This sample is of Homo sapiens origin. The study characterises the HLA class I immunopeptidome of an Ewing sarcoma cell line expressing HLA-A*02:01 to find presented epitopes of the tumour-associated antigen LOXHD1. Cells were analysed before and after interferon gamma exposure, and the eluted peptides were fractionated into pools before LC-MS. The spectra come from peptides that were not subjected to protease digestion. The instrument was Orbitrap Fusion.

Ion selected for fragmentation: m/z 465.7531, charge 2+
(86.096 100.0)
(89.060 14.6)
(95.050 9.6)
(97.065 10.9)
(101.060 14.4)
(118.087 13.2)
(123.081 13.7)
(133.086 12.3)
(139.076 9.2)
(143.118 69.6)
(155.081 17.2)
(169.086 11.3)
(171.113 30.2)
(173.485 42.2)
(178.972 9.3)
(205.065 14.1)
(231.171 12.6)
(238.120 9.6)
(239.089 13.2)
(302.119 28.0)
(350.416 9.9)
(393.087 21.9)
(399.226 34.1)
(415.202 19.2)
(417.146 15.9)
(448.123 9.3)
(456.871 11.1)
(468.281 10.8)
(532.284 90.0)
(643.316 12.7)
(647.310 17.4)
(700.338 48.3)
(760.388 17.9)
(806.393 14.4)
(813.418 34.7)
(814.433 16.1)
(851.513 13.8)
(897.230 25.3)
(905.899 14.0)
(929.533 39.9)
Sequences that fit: {"GLLDPGM[Oxidation]LV": "80%", "AVVEPGM[Oxidation]LV": "20%"}
Another sequence also explains some of the peaks.
Precursor neutral mass: 929.492 Da
Assigned peaks (best match):
mz,ion
86.096,imm. L/I
118.087,y1
143.118,a2
155.081,int PG
171.113,b2
205.065,int GM[Oxidation]
231.171,y2
302.119,int PGM[Oxidation]
399.226,b4
415.202,int PGM[Oxidation]L
417.146,int DPGM[Oxidation]
468.281,y5-CH4SO
532.284,y5
647.310,y6
700.338,b7
760.388,y7
813.418,b8